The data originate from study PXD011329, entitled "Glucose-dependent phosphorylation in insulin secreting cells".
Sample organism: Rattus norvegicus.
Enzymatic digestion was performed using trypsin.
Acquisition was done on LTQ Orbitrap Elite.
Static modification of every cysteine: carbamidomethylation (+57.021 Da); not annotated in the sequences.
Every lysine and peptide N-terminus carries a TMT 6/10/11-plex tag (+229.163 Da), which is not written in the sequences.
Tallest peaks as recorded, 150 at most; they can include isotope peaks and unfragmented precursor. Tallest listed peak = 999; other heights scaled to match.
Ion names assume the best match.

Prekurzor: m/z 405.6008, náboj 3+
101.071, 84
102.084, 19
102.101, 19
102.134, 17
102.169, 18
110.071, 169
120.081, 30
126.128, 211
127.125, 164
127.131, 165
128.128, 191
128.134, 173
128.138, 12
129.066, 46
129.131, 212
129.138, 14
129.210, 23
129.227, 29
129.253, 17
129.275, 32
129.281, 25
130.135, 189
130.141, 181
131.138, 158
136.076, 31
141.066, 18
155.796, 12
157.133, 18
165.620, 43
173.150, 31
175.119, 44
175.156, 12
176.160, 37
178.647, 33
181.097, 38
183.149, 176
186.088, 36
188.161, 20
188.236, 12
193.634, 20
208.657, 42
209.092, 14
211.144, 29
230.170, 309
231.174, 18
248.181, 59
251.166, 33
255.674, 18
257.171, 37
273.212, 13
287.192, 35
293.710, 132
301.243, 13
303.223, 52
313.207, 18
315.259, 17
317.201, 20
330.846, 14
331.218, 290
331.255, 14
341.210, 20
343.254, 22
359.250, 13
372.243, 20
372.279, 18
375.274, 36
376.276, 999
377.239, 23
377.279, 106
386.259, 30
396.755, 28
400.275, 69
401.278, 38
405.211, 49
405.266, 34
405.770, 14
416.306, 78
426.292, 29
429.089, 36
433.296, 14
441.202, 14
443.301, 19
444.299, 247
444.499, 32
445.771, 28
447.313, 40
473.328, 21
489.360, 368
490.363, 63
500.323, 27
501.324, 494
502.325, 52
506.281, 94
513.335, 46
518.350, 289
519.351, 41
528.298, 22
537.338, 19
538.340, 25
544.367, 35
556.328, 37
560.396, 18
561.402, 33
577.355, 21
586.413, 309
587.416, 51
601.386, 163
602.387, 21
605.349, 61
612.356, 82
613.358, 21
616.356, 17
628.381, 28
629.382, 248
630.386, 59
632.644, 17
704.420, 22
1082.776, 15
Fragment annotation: 101.071 [immonium Q], 126.128 [tag reporter], 127.125 [tag reporter], 127.131 [tag reporter], 128.128 [tag reporter], 128.134 [tag reporter], 128.138 [tag reporter], 129.131 [tag reporter], 129.138 [tag reporter], 130.135 [tag reporter], 130.141 [tag reporter], 131.138 [tag reporter], 183.149 [int PI-CO], 186.088 [int GQ], 211.144 [int PI], 230.170 [intact tag], 231.174 [intact tag isotope], 293.710 [y3 2+], 303.223 [a1], 331.218 [b1], 359.250 [y1-NH3], 376.276 [y1], 377.279 [y1 isotope], 416.306 [a2], 426.292 [b2-H2O], 444.299 [b2], 473.328 [a3], 489.360 [y2], 490.363 [y2 isotope], 501.324 [b3], 502.325 [b3 isotope], 586.413 [y3], 587.416 [y3 isotope], 601.386 [a4], 602.387 [a4 isotope], 612.356 [b4-NH3], 613.358 [b4-NH3 isotope], 629.382 [b4], 630.386 [b4 isotope]
Ranking:
- TLGQPIK [0.99]
Calculated monoisotopic mass: 1213.7800 Da
Precursor mass error: +0.5 ppm
Matched intensity: 70%
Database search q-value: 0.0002
Protein: Heat shock 70 kDa protein 4 (Hspa4, O88600)
Protein positions: 680-686
Species: Rattus norvegicus
Precursor neutral mass: 1213.781 Da
Stretches of unproven order: none